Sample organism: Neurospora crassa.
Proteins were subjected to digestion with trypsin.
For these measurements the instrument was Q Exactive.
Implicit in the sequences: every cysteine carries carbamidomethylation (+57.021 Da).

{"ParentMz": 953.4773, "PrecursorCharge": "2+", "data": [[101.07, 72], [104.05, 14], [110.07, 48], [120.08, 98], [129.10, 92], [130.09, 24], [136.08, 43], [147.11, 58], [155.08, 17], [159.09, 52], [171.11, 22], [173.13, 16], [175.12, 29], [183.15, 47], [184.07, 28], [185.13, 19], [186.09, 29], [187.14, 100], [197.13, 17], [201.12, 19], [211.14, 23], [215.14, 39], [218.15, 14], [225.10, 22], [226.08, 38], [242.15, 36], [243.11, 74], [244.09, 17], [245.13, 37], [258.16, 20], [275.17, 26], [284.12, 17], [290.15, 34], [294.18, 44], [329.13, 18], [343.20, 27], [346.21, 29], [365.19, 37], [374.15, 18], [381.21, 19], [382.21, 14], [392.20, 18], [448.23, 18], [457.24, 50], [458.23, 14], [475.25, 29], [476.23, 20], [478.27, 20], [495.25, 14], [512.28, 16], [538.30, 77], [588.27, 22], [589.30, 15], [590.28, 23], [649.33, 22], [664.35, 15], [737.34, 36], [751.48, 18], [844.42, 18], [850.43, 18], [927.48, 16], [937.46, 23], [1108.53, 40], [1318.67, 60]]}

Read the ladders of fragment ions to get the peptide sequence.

At charge 2+, a precursor m/z of 953.4773 gives a neutral mass of 1904.940 Da.

y series, reading in from the C-terminus, initial value water plus a proton (19.018):
y1 147.11: +128.09 = K
y2 218.15: +71.04 = A
y3 275.17: +57.02 = G
y4 346.21: +71.04 = A
y5 475.25: +129.04 = E
y6 590.28: +115.03 = D
y7 737.34: +147.06 = F
y8 850.43: +113.09 = L/I
y9 937.46: +87.03 = S
y11 1108.53: +171.07 = tentatively G + N, order unknown
y13 1318.67: +210.14 = tentatively L/I + P, order unknown
What is left from the last y ion to MH+: 587.28 = an unread stretch

b-ion ladder, read starting at the N-terminus, from a single proton (1.007):
b2 215.14: +214.13 = tentatively L/I + T, order unknown
b3 343.20: +128.06 = Q
b4 457.24: +114.04 = N
b5 588.27: +131.03 = M

Sequence with mass gaps: <214.13>QNM<210.14><171.07>SLFDEAGAK. L = Leu or Ile.

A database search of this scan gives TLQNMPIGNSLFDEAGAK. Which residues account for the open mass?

TL accounts for the 214.13 gap (calc. 214.132).
PI accounts for the 210.14 gap (calc. 210.137).
GN accounts for the 171.07 gap (calc. 171.064).
Peptide mass: 1904.930 Da (calculated).

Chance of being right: 99%
Annotated peaks:
y1: 147.11
y2: 218.15
y3: 275.17
y4: 346.21
y5: 475.25
y6: 590.28
y7: 737.34
y8: 850.43
y9: 937.46
y11: 1108.53
y13: 1318.67
b2: 215.14
b3: 343.20
b4: 457.24
b5: 588.27
y1-H2O: 129.10
y1-NH3: 130.09
y2-NH3: 201.12
y5-NH3: 458.23
b2-H2O: 197.13
a2: 187.14
internal QNM: 374.15
internal PIGN: 382.21
imm. Q: 101.07
imm. M: 104.05
imm. F: 120.08